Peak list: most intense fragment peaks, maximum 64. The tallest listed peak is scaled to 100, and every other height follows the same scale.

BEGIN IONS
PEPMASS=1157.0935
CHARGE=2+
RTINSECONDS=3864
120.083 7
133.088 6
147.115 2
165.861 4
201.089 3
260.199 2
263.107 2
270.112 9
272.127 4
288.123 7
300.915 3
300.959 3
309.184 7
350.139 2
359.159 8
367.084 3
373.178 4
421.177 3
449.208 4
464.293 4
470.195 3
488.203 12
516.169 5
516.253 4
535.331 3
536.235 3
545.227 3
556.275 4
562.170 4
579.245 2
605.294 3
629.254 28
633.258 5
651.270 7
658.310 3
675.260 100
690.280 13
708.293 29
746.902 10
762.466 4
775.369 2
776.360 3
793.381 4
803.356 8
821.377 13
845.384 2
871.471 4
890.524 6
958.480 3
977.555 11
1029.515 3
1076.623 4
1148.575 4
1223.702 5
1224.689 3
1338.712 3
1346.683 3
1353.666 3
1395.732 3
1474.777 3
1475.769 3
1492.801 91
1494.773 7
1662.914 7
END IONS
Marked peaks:
m/z 120.08: Imm-F
m/z 147.12: y1
m/z 201.09: AE internal
m/z 260.20: y2
m/z 263.11: DF internal
m/z 270.11: b3-H2O
m/z 272.13: AAE internal
m/z 288.12: b3
m/z 350.14: EYG internal
m/z 359.16: b4
m/z 373.18: TAAE internal
m/z 421.18: AEYG internal
m/z 449.21: DFVS internal
m/z 464.29: y4
m/z 470.20: b5-H2O
m/z 488.20: b5
m/z 516.25: PGDFV internal
m/z 535.33: y5
m/z 633.26: b6-H2O
m/z 651.27: b6
m/z 690.28: b7-H2O
m/z 708.29: b7
m/z 746.90: y15²⁺
m/z 762.47: y7
m/z 793.38: a8
m/z 821.38: b8
m/z 890.52: y9
m/z 977.56: y10
m/z 1076.62: y11
m/z 1148.58: precursor-NH3²⁺
m/z 1223.70: y12
m/z 1338.71: y13
m/z 1395.73: y14
m/z 1474.78: y15-H2O
m/z 1475.77: y15-NH3
m/z 1492.80: y15
m/z 1662.91: y17
Rank 1: DTAAEYGIPGDFVSGANIAGFLK (confidence 0.99)
Formula: C105H157N25O34; Theoretical neutral mass: 2312.1325 Da; Matched intensity: 58%; Cleavages seen: 17 of 22; Protein's organism: Carnobacterium divergens; Precursor neutral mass: 2312.172 Da; Stretches of unproven order: D1-A3, G15-A16, N17-I18, G20-F21

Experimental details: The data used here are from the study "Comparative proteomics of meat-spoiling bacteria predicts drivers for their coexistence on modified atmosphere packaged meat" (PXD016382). Digestion was done with trypsin. Fragmentation: HCD; instrument: Q Exactive HF-X.